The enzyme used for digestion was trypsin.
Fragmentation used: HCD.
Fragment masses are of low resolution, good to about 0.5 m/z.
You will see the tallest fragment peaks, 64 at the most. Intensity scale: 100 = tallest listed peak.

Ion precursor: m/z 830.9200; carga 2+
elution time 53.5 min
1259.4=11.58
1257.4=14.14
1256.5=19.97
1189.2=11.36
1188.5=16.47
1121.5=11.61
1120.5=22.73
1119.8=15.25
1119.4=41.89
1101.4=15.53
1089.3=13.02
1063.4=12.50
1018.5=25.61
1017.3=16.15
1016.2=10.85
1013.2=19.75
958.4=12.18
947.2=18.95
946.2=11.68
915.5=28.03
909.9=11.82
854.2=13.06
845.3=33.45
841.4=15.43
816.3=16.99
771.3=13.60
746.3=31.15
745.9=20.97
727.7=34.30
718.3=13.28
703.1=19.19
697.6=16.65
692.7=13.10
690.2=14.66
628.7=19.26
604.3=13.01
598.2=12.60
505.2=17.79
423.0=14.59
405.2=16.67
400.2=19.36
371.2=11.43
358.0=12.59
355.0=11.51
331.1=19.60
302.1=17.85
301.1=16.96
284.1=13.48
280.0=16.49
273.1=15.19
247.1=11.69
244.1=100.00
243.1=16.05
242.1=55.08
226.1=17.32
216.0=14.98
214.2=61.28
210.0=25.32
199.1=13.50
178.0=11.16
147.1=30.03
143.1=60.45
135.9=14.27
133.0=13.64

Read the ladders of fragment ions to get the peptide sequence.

At charge 2+, a precursor m/z of 830.9200 gives a neutral mass of 1659.825 Da.

Series: y; read from: C-terminus; start: water plus a proton (19.018):
y1 147.1: +128.1 = K/Q
y2 244.1: +97.0 = P
y3 331.1: +87.0 = S
y ion 816.3: +485.2 = a stretch that the mass alone does not identify
y ion 915.5: +99.2 = V
y ion 1119.4: +203.9 = tentatively F + G, or G + M(+15.99), order unknown
y ion 1256.5: +137.1 = H
From: last y ion; to: whole peptide (MH+); difference: 404.3 = a stretch that the mass alone does not identify

Start at 1.007 (a proton) and follow the b series from the N-terminus:
b2 242.1: +241.1 = tentatively K/Q + L/I, order unknown
b3 405.2: +163.1 = Y
b ion 746.3: +341.1 = a stretch that the mass alone does not identify
b ion 845.3: +99.0 = V
b ion 958.4: +113.1 = L/I
b ion 1188.5: +230.1 = tentatively D + D, or E + T, or M + V, order unknown

Joining the ladders at b 1188.5 and y 331.1: 142.2 = tentatively A + A

Combined: (241.1 Da)YH(203.9 Da)VL(230.1 Da)(142.2 Da)SP(K/Q). These steps give only the mass of each gap. L stands for leucine or isoleucine, which have the same mass.

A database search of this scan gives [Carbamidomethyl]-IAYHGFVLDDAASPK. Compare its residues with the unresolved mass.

241.1 Da is [Carbamidomethyl]-IA, whose residues add up to 241.143.
203.9 Da is GF, whose residues add up to 204.090.
230.1 Da is DD, whose residues add up to 230.054.
142.2 Da is AA, whose residues add up to 142.074.
Calculated mass 1659.826 Da; observed 1659.825 Da.

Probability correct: 85%
Fragment matches:
immonium Y	135.9
a(1)	143.1
y(1)	147.1
a(2)	214.2
y(2)-H2O	226.1
b(2)	242.1
y(2)	244.1
y(3)	331.1
b(3)	405.2
y(12)++	628.7
a(6)	718.3
y(14)++	745.9
b(6)	746.3
y(8)	816.3
b(7)	845.3
y(9)	915.5
b(8)	958.4
y(11)	1119.4
b(10)	1188.5
y(12)	1256.5
y(12) isotope	1257.4